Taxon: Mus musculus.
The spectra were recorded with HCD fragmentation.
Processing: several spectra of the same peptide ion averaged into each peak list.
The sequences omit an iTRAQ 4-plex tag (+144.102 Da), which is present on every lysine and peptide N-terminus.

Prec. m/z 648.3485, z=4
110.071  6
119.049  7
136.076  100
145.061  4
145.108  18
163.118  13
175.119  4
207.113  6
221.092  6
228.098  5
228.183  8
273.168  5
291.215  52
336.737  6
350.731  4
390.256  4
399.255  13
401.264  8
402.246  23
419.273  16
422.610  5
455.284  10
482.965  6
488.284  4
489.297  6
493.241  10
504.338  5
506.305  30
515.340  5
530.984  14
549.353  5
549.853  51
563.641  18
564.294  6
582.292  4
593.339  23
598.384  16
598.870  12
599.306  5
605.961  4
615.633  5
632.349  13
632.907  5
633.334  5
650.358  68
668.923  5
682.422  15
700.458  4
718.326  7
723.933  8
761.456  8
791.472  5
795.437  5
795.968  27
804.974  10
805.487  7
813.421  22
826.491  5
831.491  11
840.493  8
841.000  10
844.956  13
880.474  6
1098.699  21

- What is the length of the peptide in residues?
  It contains 20 residues.

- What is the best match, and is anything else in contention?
  KSPVGKS(+79.97)PPATGSAYGSSQK [0.99]

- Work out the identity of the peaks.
  136.076 -> imm(Y) | 650.358 -> y5+ | 291.215 -> y1+ | 549.853 -> b7-H3PO4++ | 506.305 -> y3+ | 402.246 -> y2-NH3+ | 593.339 -> y4+ | 813.421 -> y6+ | 1098.699 -> b7-H3PO4+ | 145.108 -> whole tag | 598.384 -> b8-H3PO4++ | 419.273 -> y2+ | 682.422 -> b10-H3PO4++ | 844.956 -> b13-H2O++ | 632.349 -> y5-H2O+ | 841.000 -> b14-H3PO4++ isotope | 804.974 -> b13-H3PO4++ | 401.264 -> y2-H2O+ | 840.493 -> b14-H3PO4++ | 761.456 -> b12-H3PO4++ | 805.487 -> b13-H3PO4++ isotope | 221.092 -> internal YG | 880.474 -> b14-H2O++ | 633.334 -> y5-NH3+ | 504.338 -> b2+ | 515.340 -> b6++ | 145.061 -> internal GS | 350.731 -> b4++ | 700.458 -> b4+

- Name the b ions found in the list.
  b2, b4 and b6.

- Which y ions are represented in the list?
  y1, y2, y3, y4, y5 and y6.